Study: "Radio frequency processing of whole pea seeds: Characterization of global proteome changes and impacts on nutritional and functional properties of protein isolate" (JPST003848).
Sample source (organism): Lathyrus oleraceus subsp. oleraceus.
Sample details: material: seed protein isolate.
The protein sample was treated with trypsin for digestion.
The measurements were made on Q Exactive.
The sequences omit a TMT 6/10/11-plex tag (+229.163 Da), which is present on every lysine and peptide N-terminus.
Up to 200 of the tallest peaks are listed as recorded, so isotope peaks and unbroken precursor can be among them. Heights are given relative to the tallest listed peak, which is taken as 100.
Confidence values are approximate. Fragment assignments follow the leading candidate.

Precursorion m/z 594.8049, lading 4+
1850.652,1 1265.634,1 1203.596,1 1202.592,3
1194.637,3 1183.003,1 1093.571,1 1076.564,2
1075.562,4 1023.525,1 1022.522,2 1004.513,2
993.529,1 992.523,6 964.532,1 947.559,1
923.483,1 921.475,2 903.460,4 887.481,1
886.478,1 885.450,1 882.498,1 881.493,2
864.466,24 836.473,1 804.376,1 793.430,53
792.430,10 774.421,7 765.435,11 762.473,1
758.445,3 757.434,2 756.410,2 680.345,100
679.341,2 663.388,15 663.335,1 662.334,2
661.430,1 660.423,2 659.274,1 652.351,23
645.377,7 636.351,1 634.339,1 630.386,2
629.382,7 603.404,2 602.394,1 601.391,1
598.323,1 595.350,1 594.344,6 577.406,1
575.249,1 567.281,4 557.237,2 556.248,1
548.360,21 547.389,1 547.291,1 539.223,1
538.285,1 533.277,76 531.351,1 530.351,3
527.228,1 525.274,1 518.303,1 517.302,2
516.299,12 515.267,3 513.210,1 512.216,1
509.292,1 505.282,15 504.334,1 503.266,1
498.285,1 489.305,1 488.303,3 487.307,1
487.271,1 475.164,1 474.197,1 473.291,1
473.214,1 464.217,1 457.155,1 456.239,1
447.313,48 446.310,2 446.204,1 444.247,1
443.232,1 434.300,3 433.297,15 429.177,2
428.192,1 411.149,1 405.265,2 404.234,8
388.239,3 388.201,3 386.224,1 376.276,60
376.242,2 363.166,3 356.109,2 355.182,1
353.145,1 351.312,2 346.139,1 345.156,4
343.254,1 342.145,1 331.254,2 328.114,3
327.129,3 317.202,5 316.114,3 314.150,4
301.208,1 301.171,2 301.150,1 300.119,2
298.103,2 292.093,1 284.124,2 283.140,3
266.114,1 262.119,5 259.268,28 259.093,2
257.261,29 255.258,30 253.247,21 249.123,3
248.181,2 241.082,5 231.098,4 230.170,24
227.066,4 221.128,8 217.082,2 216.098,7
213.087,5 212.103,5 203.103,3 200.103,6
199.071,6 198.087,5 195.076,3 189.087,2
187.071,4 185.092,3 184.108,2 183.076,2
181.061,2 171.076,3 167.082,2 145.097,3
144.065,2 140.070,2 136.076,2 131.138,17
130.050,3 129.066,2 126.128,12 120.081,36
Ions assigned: y1 +K = 376.276; y2 +A = 447.313; y3 +T = 548.360; y4 +D = 663.388; y5 +E = 792.430; y6 +E = 921.475; y7 +T = 1022.522; b1 +S = 317.202; b2 +S = 404.234; b3 +E = 533.277; b4 +F = 680.345; b5 +L = 793.430; b6 +A = 864.466; b7 +Q = 992.523; b8 +T = 1093.571; y3-H2O = 530.351; y4-H2O = 645.377; y5-H2O = 774.421; y5-NH3(2+) = 388.201; y6-H2O = 903.460; y7-H2O = 1004.513; b2-H2O = 386.224; b3-H2O = 515.267; b4-H2O = 662.334; b8-H2O = 1075.562; a2 = 376.242; a3 = 505.282; a4 = 652.351; a5 = 765.435; a6 = 836.473; a7 = 964.532; internal-SE-CO = 189.087; internal-NT-H2O = 198.087; internal-SE-H2O = 199.071; internal-AQ = 200.103; internal-TE-CO = 203.103; internal-TE-H2O = 213.087; internal-NT = 216.098; internal-SE = 217.082; internal-TF-CO = 221.128; internal-TE = 231.098; internal-EE-H2O = 241.082; internal-TF = 249.123; internal-EE = 259.093; internal-FN = 262.119; internal-AQT-H2O = 283.140; internal-AQT = 301.150; internal-TFN-H2O = 345.156; internal-TFN = 363.166; internal-TFNT = 464.217; internal-TEED = 475.164; immonium F = 120.081; whole tag = 230.170; reporter = 126.128; reporter = 131.138; y3-H2O 13C = 531.351; b4-H2O 13C = 663.335; b7 13C = 993.529; y7 13C = 1023.525; b8-H2O 13C = 1076.564
Sequences that fit:
- SSEFLAQTFNTEEDTAK (prob. 99%)
Mods: only the fixed ones; Monoisotopic mass: 2375.1898 Da; Intensity explained: 69%; Specificity: one end was not made by the enzyme; Order not shown by the fragments: F9-N10